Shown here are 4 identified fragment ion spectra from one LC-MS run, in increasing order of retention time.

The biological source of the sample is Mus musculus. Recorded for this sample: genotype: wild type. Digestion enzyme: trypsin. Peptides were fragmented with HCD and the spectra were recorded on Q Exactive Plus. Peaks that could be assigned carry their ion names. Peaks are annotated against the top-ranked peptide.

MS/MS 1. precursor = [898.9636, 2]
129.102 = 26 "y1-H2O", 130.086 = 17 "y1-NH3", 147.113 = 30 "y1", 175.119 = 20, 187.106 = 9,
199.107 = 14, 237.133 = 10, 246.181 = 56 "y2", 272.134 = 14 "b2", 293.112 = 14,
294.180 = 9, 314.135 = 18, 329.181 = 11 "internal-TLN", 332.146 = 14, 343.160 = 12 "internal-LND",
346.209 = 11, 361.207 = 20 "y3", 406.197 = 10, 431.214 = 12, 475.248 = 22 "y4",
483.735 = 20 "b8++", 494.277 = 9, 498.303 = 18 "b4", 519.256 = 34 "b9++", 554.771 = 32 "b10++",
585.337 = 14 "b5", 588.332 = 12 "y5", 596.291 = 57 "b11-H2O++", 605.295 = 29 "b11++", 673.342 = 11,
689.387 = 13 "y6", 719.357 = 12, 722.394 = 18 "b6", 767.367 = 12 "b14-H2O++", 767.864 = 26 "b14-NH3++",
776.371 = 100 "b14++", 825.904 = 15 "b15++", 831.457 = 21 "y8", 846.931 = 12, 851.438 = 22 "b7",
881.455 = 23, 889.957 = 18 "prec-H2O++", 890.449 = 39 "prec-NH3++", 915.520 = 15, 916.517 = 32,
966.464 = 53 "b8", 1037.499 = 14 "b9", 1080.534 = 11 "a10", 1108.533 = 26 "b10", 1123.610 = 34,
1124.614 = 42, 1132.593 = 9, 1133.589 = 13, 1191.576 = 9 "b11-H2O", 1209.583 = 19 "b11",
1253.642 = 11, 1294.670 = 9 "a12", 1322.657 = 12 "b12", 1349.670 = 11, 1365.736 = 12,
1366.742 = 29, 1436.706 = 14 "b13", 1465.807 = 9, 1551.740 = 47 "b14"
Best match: RDLLSHEDAATLNDVK [99%]

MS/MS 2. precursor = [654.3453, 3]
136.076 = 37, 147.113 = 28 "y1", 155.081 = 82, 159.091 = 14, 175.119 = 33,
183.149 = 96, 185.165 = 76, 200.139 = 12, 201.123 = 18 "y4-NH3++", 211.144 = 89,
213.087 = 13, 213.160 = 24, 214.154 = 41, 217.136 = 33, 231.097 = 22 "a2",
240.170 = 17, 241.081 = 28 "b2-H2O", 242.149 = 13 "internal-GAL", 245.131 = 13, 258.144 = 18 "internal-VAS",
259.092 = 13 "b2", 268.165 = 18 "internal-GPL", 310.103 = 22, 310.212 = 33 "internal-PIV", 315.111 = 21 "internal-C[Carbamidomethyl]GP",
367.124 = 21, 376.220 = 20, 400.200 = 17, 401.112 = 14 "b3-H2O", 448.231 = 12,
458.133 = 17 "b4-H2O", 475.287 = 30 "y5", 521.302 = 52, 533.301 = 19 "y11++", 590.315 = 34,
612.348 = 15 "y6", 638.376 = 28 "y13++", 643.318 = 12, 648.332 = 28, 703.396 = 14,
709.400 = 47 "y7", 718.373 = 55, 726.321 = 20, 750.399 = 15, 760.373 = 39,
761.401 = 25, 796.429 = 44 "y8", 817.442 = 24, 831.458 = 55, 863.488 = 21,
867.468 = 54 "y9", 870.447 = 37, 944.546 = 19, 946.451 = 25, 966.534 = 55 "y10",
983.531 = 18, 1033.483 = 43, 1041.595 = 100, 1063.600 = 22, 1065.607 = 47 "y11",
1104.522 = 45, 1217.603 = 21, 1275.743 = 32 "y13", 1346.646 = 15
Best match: EEC[Carbamidomethyl]GPLPIVVASPHGALSK [99%]

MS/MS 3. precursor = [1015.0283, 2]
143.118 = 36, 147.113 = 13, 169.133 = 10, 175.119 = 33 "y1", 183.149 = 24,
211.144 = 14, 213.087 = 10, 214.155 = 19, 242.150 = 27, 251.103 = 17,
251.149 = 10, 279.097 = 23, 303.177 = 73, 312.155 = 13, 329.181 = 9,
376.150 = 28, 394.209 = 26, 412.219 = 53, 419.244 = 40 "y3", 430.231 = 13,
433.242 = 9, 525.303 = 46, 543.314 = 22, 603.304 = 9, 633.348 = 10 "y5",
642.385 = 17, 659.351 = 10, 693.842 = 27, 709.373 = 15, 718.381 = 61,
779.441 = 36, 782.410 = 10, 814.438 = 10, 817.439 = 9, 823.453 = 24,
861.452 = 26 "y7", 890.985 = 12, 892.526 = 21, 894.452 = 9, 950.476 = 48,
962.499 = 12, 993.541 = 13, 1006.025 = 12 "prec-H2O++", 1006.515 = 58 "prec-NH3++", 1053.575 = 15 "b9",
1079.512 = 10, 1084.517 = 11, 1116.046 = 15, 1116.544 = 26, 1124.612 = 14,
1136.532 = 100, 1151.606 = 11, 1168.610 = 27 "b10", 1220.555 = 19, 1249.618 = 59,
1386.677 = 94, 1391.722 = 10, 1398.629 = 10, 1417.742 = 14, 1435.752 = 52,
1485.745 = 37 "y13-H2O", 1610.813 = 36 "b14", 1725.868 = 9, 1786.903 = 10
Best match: RLQQTQAQVDEVVDIMR [90%]

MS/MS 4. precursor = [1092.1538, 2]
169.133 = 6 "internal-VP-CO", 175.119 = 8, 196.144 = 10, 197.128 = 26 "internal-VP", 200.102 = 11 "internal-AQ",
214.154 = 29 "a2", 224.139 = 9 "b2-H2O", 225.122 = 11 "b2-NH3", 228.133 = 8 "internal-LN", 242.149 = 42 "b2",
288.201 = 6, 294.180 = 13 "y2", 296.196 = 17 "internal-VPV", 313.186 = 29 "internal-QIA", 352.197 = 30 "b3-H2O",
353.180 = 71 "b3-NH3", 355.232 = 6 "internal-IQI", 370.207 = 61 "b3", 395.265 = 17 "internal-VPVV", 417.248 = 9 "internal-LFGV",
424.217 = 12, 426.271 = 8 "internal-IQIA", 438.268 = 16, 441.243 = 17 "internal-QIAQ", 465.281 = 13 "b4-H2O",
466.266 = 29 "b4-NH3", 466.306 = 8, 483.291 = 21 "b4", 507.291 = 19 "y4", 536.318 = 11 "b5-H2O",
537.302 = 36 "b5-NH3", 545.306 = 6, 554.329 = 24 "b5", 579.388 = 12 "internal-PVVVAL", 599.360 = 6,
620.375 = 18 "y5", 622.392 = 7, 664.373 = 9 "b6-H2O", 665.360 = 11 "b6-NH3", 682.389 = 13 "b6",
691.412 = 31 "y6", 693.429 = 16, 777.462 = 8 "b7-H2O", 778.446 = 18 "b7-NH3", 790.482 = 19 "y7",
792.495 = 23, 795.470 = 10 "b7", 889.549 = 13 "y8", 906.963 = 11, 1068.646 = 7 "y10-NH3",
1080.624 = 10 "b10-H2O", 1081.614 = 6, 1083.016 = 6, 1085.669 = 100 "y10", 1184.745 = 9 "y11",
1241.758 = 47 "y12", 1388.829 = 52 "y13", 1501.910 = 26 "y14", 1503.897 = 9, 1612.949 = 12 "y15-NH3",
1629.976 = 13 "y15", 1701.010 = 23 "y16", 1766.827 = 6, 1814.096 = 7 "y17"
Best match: QIQIAQLFGVPVVVALNVFK [99%]